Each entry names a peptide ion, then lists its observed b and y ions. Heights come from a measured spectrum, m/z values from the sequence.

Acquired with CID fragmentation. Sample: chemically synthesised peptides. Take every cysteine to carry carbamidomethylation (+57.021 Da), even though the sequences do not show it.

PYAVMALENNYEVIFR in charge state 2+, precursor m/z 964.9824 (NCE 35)
322.187 23.0 y2, 332.160 21.0 b3, 431.229 17.0 b4,
435.271 36.0 y3, 534.340 28.0 y4, 562.269 20.0 b5,
633.307 44.0 b6, 648.833 9.0 y10++, 663.382 24.0 y5,
684.351 2.0 y11++, 746.391 41.0 b7, 749.872 3.0 y12++,
799.406 17.0 y13++, 826.446 24.0 y6, 834.924 8.0 y14++,
875.433 37.0 b8, 916.456 5.0 y15++, 940.489 31.0 y7,
989.476 8.0 b9, 1054.532 76.0 y8, 1103.519 10.0 b10,
1183.574 100.0 y9, 1266.582 10.0 b11, 1296.658 64.0 y10,
1367.695 63.0 y11, 1395.625 14.0 b12, 1494.693 19.0 b13,
1498.736 44.0 y12, 1597.804 10.0 y13, 1607.777 18.0 b14,
1668.841 6.0 y14, 1754.846 12.0 b15

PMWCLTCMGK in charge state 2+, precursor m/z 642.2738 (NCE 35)
204.134 3.3 y2, 229.101 16.7 b2, 335.175 6.7 y3,
355.172 3.3 y6++, 415.180 13.3 b3, 495.205 23.3 y4,
528.227 20.0 y8++, 575.211 13.3 b4, 593.747 13.3 y9++,
596.253 33.3 y5, 688.295 13.3 b5, 709.337 30.0 y6,
789.342 10.0 b6, 869.368 46.7 y7, 949.373 3.3 b7,
1055.447 100.0 y8, 1080.413 6.7 b8, 1137.435 10.0 b9,
1186.488 13.3 y9

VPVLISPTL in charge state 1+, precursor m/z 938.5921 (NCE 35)
296.197 6.0 b3, 330.202 20.0 y3, 409.281 34.0 b4,
417.234 24.0 y4, 522.365 77.0 b5, 530.318 6.0 y5,
609.397 100.0 b6, 643.403 16.0 y6, 706.450 7.0 b7,
742.471 3.0 y7, 807.497 30.0 b8, 839.524 8.0 y8

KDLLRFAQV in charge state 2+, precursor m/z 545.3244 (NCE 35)
244.129 13.0 b2, 246.145 7.0 y2, 317.182 2.0 y3,
357.213 8.0 b3, 422.756 14.0 b7++, 423.763 1.0 y7++,
464.250 17.0 y4, 470.297 7.0 b4, 481.277 2.0 y8++,
486.785 73.0 b8++, 620.352 26.0 y5, 626.398 19.0 b5,
733.436 32.0 y6, 773.467 9.0 b6, 844.504 38.0 b7,
846.520 64.0 y7, 961.547 100.0 y8, 972.562 7.0 b8

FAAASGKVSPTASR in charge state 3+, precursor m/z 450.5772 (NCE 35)
219.113 11.0 b2, 266.148 6.0 y5++, 290.150 4.0 b3,
309.664 2.0 y6++, 333.188 2.0 y3, 361.187 3.0 b4,
410.222 3.0 b9++, 434.236 3.0 y4, 495.272 18.0 y10++,
530.791 10.0 y11++, 531.289 15.0 y5, 566.309 100.0 y12++,
601.828 5.0 y13++, 618.321 2.0 y6, 717.389 1.0 y7,
819.436 2.0 b9

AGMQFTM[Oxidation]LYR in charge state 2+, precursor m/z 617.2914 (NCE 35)
175.119 4.0 y1, 260.106 18.0 b3, 338.182 40.0 y2,
350.178 1.0 y5++, 388.165 21.0 b4, 451.266 23.0 y3,
487.742 33.0 y7++, 535.233 28.0 b5, 553.262 45.0 y8++,
581.773 9.0 y9++, 598.302 26.0 y4, 636.281 7.0 b6,
699.349 80.0 y5, 783.316 12.0 b7, 846.418 100.0 y6,
896.400 25.0 b8, 974.476 30.0 y7, 1059.464 36.0 b9,
1105.517 2.0 y8